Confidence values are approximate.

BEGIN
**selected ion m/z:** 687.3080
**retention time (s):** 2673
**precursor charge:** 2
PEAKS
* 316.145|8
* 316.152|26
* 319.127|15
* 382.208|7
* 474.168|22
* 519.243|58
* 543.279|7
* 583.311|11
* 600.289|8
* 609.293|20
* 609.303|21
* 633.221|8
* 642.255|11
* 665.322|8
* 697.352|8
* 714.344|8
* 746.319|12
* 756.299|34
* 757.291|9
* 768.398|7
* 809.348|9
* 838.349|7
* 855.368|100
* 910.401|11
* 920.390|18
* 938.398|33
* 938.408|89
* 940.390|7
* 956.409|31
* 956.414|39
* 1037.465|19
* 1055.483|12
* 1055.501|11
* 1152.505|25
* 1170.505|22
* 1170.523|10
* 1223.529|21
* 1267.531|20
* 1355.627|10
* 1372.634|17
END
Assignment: C[Carbamidomethyl]PDTPANVTVDAN
P(correct): 98%
Modifications: carbamidomethylation on C1 | Formula: C55H88N16O23S | Precursor error: +6.2 ppm | Bonds covered: 7 of 12 | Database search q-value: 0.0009 | Residues the ladder does not order: C1-T4, P5-A6, A12-N13
Peaks accounted for: 316.152 internal TVD; 319.127 y3; 382.208 internal PANV; 474.168 b4; 519.243 y5; 642.255 b6; 714.344 y7-18; 756.299 b7; 838.349 b8-17; 855.368 b8; 938.408 b9-18; 956.414 b9; 1037.465 b10-18; 1055.483 b10; 1152.505 b11-18; 1170.505 b11; 1223.529 b12-18

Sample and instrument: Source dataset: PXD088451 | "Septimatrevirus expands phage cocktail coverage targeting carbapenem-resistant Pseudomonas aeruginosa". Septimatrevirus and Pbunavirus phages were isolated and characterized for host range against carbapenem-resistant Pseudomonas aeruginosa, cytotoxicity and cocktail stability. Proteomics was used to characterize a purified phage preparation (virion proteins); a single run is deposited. The digesting enzyme was trypsin. Instrument = timsTOF HT.